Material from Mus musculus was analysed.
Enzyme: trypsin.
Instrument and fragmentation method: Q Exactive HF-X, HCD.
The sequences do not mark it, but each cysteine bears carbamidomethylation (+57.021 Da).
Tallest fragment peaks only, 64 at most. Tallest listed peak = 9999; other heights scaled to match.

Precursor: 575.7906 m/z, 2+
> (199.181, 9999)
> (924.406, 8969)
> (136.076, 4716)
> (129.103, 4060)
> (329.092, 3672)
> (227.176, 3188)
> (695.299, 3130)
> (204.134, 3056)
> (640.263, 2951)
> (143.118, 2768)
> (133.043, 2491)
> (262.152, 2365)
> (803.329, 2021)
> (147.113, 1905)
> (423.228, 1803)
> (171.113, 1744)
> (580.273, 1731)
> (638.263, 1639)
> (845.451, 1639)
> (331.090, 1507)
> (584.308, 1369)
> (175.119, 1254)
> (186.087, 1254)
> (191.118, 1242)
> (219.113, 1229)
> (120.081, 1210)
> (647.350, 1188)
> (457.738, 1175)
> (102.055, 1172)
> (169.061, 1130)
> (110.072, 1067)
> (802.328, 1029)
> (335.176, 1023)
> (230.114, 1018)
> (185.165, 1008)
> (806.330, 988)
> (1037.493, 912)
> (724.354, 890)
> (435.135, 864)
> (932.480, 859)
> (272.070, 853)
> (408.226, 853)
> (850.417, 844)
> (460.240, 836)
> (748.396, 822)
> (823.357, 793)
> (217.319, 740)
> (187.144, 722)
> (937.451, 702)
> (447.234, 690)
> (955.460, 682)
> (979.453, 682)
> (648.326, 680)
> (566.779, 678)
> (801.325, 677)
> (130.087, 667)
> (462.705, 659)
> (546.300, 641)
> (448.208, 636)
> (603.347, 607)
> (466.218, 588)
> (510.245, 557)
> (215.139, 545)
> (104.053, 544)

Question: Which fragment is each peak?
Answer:
147.113: y(1)+
408.226: y(3)+
580.273: y(5)+
695.299: y(6)+
823.357: y(7)+
924.406: y(8)+
462.705: y(8)++
1037.493: y(9)+
227.176: b(2)+
129.103: y(1)-H2O+
130.087: y(1)-NH3+
806.330: y(7)-NH3+
510.245: y(9)-H2O++
199.181: a(2)+
120.081: imm(F)

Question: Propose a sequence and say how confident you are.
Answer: IITQDGDNFK - 99%
Probably mixed in: EGCYGDMMGK, charge 2, m/z 574.22; its peaks: y(2)+ 204.134, y(3)+ 335.176, y(4)+ 466.218, y(6)+ 638.263, y(7)+ 801.325